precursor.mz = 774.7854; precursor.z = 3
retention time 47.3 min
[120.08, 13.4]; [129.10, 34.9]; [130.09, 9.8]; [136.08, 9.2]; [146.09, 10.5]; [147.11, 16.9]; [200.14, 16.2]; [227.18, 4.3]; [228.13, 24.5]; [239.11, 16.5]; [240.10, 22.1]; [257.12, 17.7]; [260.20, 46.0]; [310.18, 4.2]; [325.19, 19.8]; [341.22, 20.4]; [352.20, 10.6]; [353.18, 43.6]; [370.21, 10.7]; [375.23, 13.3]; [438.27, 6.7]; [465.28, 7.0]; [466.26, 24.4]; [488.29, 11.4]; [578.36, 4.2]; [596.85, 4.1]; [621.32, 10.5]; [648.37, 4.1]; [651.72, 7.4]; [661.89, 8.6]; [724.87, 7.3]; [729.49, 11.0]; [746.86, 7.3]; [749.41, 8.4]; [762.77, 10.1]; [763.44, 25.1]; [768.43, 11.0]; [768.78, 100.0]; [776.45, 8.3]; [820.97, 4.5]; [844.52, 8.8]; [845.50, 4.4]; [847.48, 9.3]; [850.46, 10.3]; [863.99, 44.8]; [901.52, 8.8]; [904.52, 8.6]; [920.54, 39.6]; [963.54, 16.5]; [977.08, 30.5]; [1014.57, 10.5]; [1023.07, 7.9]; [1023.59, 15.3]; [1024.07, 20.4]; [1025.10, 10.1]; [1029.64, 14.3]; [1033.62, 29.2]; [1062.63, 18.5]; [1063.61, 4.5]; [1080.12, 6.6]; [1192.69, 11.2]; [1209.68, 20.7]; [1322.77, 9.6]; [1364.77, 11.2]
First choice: QQILLSFKTAYGKDLIKDLK (99%)
PTMs: none
Elemental formula: C108H180N26O30
Monoisotopic mass: 2321.3359 Da
Precursor error: -0.6 ppm
Matched intensity: 64%
Protein's organism: Homo sapiens
Neutral mass: 2321.334 Da
Identified fragments:
- 120.08: F immonium
- 129.10: y1-H2O
- 130.09: y1-NH3
- 136.08: Y immonium
- 147.11: y1
- 227.18: internal-IL
- 239.11: b2-H2O
- 240.10: b2-NH3
- 257.12: b2
- 260.20: y2
- 352.20: b3-H2O
- 353.18: b3-NH3
- 370.21: b3
- 375.23: y3
- 465.28: b4-H2O
- 466.26: b4-NH3
- 578.36: b5-H2O
- 596.85: y10^2
- 651.72: y17^3
- 729.49: y6
- 768.78: precursor-H2O^3
- 844.52: y7
- 863.99: y15^2
- 901.52: b16-H2O^2
- 920.54: y16^2
- 977.08: y17^2
- 1023.07: b18-H2O^2
- 1025.10: y18-NH3^2
- 1029.64: y9
- 1033.62: y18^2
- 1080.12: b19-NH3^2
- 1192.69: y10
- 1364.77: y12

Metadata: The sample analysed here came from Homo sapiens. Digested with trypsin. Precursor fragmentation: HCD.